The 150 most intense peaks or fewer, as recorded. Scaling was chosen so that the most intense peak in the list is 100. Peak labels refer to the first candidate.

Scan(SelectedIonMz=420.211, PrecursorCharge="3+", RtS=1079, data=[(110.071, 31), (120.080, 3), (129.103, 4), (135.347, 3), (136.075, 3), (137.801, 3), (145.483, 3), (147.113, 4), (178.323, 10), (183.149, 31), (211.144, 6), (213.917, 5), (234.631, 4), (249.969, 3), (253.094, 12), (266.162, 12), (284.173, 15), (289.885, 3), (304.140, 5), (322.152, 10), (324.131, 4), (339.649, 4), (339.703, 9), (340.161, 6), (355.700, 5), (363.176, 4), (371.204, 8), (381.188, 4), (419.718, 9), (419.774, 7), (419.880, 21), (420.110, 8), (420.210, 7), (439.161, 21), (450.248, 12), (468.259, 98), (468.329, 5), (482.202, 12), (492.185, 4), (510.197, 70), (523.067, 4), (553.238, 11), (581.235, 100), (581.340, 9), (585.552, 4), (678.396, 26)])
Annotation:
- 147.113: y1
- 284.173: y2
- 371.204: y3
- 468.259: y4
- 234.631: y4^2+
- 581.340: y5
- 678.396: y6
- 339.703: y6^2+
- 253.094: b2
- 324.131: b3
- 439.161: b4
- 510.197: b5
- 581.235: b6
- 339.649: b7^2+
- 129.103: y1-H2O
- 266.162: y2-H2O
- 450.248: y4-H2O
- 492.185: b5-H2O
- 482.202: a5
- 553.238: a6
- 420.210: precursor^3+
- 183.149: internal PI-CO
- 211.144: internal PI
- 304.140: internal PSH-H2O
- 322.152: internal PSH
- 110.071: immonium H
Interpretation: HDADAAPIPSHK
Estimated probability: 99%
Modified residues: none
Calculated monoisotopic mass: 1257.6102 Da
Intensity explained: 83%
Bonds covered: 10 of 11

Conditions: The study covers Yarrowia lipolytica and Rhodotorula toruloides. Recorded for this sample: strain: IFO0880; material: cells; method: label-free data-dependent acquisition, Orbitrap Fusion Lumos. Proteolysis: trypsin. For these spectra the fragmentation method was HCD.